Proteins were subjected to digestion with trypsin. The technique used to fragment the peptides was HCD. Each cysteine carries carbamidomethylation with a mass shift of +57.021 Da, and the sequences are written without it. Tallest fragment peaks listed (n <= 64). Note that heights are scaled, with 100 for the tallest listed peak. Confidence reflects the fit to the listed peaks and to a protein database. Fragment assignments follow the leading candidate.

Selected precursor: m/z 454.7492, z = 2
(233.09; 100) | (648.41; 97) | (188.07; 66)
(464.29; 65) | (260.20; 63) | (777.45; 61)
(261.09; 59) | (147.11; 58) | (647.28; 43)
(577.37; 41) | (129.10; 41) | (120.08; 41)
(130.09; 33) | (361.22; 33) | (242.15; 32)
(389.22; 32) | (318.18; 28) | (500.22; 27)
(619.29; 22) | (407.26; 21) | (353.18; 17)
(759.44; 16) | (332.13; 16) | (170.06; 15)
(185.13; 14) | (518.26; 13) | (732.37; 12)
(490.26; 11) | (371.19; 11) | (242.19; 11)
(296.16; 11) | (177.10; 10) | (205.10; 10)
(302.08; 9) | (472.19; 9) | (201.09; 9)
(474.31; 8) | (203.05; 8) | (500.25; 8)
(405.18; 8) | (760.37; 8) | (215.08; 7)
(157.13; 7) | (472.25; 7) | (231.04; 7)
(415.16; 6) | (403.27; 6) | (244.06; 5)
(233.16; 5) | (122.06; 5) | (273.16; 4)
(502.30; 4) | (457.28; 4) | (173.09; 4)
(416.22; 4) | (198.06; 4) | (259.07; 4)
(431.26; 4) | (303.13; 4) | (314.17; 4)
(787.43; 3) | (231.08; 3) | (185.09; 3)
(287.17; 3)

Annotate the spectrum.
120.08 [immonium F]; 129.10 [y1-H2O]; 130.09 [y1-NH3]; 147.11 [y1]; 157.13 [internal AL-CO]; 173.09 [internal EA-CO]; 177.10 [internal GF-CO]; 185.13 [internal AL]; 201.09 [internal EA]; 205.10 [internal GF]; 233.09 [a2]; 242.15 [internal ALG]; 242.19 [y2-H2O]; 260.20 [y2]; 261.09 [b2]; 296.16 [internal EAL-H2O]; 314.17 [internal EAL]; 318.18 [internal LGF]; 332.13 [b3]; 371.19 [internal EALG]; 389.22 [internal ALGF]; 407.26 [y3]; 431.26 [internal LGFL]; 464.29 [y4]; 577.37 [y5]; 648.41 [y6]; 759.44 [y7-H2O]; 777.45 [y7]

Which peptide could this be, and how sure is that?
MEALGFLK, probability 0.99

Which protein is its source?
Thromboxane-A synthase (TBXAS1, P24557), residues 1 to 8.

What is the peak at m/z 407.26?
m/z 407.26 = y3; the last 3 residues (FLK), charge 1+.

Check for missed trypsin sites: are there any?
Zero missed sites.

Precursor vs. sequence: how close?
The calculated m/z equals 454.7491; accordingly, the error equals +0.1 ppm.